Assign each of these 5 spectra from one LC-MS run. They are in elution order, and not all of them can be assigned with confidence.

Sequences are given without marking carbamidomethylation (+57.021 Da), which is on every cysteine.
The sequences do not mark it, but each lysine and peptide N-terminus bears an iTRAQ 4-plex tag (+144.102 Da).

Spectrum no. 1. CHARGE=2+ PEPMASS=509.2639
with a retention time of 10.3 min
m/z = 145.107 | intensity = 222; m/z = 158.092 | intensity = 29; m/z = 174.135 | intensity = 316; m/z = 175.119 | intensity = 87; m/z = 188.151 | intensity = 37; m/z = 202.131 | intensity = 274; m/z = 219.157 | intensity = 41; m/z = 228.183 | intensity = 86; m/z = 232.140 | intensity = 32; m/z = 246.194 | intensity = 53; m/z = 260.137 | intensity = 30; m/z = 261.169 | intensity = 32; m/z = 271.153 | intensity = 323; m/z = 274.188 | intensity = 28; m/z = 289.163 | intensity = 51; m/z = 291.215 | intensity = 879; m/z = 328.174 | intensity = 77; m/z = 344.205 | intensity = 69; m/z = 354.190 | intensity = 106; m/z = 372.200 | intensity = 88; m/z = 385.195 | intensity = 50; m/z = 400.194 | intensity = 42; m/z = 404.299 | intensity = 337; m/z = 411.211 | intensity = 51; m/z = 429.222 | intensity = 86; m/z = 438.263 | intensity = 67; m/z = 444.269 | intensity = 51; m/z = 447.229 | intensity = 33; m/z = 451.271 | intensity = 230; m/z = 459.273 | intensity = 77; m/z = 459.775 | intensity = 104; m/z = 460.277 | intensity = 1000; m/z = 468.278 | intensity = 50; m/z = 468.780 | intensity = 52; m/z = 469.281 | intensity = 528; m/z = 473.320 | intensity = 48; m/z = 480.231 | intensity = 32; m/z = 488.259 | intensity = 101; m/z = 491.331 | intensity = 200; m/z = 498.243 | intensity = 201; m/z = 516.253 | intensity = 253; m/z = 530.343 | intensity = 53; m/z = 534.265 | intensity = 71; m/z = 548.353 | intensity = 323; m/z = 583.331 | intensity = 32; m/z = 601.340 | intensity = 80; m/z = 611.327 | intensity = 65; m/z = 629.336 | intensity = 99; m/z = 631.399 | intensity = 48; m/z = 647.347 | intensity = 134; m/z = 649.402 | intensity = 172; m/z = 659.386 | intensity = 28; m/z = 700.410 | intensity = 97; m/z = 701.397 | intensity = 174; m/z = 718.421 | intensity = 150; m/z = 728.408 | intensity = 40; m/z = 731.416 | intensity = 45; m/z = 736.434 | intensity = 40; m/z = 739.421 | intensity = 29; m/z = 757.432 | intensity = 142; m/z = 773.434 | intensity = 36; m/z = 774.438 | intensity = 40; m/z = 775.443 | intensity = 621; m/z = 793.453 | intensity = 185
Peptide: GS[Phospho]TGSLK, moderate; or GST[Phospho]GSLK, very low
The fragments leave the site open.
Peak labels under the best match:
291.215: y1 +K
404.299: y2 +L
491.331: y3 +S
548.353: y4 +G
649.402: y5 +T
202.131: b1 +G
274.188: y1-NH3
473.320: y3-H2O
530.343: y4-H2O
718.421: y6-H3PO4
400.194: y6-NH3++
271.153: b2-H3PO4
372.200: b3-H3PO4
429.222: b4-H3PO4
516.253: b5-H3PO4
629.336: b6-H3PO4
174.135: a1
460.277: precursor-H3PO4++

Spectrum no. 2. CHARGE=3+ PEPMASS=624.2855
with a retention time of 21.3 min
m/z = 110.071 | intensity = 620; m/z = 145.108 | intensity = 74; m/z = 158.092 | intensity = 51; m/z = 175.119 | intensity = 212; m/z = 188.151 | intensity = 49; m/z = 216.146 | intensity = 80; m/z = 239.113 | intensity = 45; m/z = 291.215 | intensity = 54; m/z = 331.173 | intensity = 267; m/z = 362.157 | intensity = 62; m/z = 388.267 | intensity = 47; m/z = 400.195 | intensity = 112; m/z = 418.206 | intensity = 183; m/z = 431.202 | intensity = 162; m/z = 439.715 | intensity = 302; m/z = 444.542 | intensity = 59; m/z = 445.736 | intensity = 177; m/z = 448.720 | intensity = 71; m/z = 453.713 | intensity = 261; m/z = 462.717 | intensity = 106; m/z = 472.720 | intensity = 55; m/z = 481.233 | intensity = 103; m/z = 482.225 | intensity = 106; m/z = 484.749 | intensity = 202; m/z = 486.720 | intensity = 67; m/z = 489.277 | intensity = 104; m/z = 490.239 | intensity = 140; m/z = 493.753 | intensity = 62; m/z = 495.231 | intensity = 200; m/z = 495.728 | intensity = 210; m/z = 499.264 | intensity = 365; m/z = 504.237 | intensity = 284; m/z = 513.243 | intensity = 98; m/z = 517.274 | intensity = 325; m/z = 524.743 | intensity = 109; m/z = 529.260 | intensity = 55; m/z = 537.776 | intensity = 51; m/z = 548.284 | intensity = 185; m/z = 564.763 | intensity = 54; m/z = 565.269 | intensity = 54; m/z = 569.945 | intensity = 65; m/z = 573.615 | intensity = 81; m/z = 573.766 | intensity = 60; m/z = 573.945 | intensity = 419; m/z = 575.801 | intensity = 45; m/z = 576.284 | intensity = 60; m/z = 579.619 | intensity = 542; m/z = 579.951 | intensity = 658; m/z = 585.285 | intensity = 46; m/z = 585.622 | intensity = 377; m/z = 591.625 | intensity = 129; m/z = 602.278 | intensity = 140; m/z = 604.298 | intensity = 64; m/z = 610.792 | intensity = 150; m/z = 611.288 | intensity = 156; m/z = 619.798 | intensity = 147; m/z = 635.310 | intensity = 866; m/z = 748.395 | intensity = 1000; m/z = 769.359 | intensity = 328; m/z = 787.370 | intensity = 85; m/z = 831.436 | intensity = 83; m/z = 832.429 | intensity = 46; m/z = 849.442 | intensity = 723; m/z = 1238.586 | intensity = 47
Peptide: ADSVSS[Phospho]NHTLSSNATR, high
Monoisotopic mass: 1869.8340 Da | Order not fixed by the main ion series: S5-N7, S11-T15
Peak labels:
175.119: y1 +R
635.310: y6
748.395: y7 +L
849.442: y8 +T
493.753: y9++ +H
216.146: b1 +A
331.173: b2 +D
418.206: b3 +S
517.274: b4 +V
158.092: y1-NH3
831.436: y8-H2O
484.749: y9-H2O++
585.285: y11-H3PO4++
400.195: b3-H2O
499.264: b4-H2O
787.370: b7-H3PO4
462.717: b8-H3PO4++
513.243: b9-H3PO4++
188.151: a1
489.277: a4
591.625: precursor-H3PO4+++
239.113: HT internal
110.071: immonium H
145.108: whole tag

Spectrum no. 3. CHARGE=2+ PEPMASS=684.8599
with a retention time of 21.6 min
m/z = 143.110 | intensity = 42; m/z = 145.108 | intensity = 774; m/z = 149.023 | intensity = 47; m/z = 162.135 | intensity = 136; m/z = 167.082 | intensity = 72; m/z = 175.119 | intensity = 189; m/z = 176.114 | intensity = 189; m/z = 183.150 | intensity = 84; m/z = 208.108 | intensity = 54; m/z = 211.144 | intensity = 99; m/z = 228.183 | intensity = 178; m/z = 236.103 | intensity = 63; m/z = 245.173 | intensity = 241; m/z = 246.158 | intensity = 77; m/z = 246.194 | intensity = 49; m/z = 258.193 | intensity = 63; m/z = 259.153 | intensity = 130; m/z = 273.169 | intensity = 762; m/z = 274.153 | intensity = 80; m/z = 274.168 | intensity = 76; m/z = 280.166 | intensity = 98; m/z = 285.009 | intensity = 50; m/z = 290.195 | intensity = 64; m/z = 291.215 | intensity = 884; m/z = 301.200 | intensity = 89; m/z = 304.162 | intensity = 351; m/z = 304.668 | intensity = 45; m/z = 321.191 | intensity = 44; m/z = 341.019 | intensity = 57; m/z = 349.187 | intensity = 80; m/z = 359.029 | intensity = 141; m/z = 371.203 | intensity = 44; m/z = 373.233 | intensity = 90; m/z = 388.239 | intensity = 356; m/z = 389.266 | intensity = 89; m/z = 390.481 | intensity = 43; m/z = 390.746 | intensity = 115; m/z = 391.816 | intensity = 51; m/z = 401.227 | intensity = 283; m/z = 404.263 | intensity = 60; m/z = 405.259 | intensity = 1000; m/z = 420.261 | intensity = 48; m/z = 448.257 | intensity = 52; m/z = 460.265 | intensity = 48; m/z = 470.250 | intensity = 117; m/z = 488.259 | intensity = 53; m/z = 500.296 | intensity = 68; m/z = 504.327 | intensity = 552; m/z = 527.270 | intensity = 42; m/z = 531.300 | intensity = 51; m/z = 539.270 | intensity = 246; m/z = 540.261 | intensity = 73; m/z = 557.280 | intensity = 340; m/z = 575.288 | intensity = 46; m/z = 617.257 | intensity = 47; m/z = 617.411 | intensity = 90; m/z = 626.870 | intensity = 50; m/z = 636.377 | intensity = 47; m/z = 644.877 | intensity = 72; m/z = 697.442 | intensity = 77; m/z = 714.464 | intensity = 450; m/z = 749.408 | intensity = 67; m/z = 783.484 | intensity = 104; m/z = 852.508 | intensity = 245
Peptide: QQSS[Phospho]PLVNK, very high
Monoisotopic mass: 1367.7054 Da | Order not fixed by the main ion series: none
Peak labels:
291.215: y1 +K
405.259: y2 +N
504.327: y3 +V
617.411: y4 +L
714.464: y5 +P
273.169: b1 +Q
401.227: b2 +Q
488.259: b3 +S
697.442: y5-NH3
783.484: y6-H3PO4
470.250: b3-H2O
557.280: b4-H3PO4
245.173: a1
373.233: a2
460.265: a3
183.150: PL-CO internal
211.144: PL internal

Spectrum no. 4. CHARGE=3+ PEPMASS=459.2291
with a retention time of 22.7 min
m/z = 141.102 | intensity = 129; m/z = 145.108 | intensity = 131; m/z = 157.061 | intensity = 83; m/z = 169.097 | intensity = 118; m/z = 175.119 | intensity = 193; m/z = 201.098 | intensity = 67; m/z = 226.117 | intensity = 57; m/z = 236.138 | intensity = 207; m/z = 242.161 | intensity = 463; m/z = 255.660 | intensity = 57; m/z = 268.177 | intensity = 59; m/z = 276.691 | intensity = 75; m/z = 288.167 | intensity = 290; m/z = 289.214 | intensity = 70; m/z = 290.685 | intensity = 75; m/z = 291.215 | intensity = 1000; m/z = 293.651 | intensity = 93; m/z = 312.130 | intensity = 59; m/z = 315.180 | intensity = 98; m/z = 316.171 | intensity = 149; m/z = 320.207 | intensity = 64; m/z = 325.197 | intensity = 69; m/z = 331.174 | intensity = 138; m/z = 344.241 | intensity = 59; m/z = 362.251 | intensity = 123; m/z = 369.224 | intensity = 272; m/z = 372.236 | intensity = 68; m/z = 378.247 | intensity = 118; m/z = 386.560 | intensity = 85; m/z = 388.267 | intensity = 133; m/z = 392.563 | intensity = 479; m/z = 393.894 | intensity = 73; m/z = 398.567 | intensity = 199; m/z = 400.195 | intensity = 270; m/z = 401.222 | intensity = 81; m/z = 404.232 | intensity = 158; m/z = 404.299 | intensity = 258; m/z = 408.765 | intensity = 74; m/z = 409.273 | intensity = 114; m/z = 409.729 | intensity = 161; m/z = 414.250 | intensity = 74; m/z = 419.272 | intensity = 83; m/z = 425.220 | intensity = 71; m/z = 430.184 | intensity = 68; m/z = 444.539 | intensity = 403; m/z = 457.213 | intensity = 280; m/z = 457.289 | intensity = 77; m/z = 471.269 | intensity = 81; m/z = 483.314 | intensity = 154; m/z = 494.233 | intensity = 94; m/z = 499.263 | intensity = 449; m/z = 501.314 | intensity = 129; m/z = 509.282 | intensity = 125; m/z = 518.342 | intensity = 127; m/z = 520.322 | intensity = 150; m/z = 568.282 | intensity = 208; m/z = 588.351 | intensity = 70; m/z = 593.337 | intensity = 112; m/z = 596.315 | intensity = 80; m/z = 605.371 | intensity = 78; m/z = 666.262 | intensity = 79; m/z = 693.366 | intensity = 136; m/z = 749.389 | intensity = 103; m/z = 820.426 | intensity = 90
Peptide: ADS[Phospho]VSSSNIK, very high
Monoisotopic mass: 1374.6636 Da | Order not fixed by the main ion series: A1-D2, S3-S6
Peak labels:
291.215: y1 +K
404.299: y2 +I
518.342: y3 +N
605.371: y4 +S
331.174: b2 +AD
501.314: y3-NH3
588.351: y4-NH3
400.195: b3-H3PO4
499.263: b4-H3PO4
666.262: b5-H2O
145.108: whole tag

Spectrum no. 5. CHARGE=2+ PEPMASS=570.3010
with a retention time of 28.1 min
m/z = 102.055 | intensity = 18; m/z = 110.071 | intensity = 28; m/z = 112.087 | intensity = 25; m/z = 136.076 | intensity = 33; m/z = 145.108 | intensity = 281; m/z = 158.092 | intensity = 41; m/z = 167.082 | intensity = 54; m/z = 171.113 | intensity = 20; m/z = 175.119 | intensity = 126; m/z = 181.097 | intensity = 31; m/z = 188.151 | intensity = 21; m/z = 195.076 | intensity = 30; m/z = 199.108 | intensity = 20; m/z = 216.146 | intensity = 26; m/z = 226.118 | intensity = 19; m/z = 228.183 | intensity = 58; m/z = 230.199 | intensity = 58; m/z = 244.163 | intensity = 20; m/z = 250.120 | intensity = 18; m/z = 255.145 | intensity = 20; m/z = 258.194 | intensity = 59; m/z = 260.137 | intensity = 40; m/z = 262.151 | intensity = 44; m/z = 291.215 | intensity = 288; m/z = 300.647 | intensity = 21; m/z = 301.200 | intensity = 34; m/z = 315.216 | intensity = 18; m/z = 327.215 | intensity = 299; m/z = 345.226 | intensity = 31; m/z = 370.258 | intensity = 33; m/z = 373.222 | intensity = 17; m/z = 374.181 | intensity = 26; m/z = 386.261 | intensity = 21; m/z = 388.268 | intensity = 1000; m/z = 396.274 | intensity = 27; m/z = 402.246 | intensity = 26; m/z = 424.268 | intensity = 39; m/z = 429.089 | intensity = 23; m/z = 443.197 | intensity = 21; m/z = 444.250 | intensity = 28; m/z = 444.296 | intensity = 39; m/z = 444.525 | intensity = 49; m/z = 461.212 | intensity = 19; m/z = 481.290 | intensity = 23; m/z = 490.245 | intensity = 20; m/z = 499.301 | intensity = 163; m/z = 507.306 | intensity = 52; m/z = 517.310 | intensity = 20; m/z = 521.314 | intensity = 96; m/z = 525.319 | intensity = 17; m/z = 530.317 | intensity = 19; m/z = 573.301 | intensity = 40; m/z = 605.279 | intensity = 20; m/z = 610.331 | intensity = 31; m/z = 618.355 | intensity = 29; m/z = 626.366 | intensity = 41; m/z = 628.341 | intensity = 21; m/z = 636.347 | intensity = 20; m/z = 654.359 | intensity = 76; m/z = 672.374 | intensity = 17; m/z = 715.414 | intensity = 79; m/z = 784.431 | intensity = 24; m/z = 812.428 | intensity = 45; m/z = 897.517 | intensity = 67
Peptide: LS[Phospho]PTEPK, very high
Monoisotopic mass: 1138.5879 Da | Order not fixed by the main ion series: none
Peak labels:
291.215: y1 +K
388.268: y2 +P
517.310: y3 +E
618.355: y4 +T
715.414: y5 +P
258.194: b1 +L
370.258: y2-H2O
499.301: y3-H2O
784.431: y6-H3PO4
327.215: b2-H3PO4
424.268: b3-H3PO4
525.319: b4-H3PO4
605.279: b4-H2O
654.359: b5-H3PO4
230.199: a1
521.314: precursor-H3PO4++
171.113: PT-CO internal
181.097: PT-H2O internal
199.108: PT internal
102.055: immonium E
145.108: whole tag

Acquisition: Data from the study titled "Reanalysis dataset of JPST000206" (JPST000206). The sample was prepared from Homo sapiens. Quantitative phosphoproteomics comparing a metastatic clone of the colorectal cancer cell line HCT116 with its non-metastatic parent clone. Sample conditions: strain: HCT116; material: cells; extract: IMAC phosphopeptide enrichment; itraq mix: metastatic clone (116, 117) and non-metastatic parent clone (114, 115). enzyme=trypsin. Source instrument: LTQ Orbitrap Velos.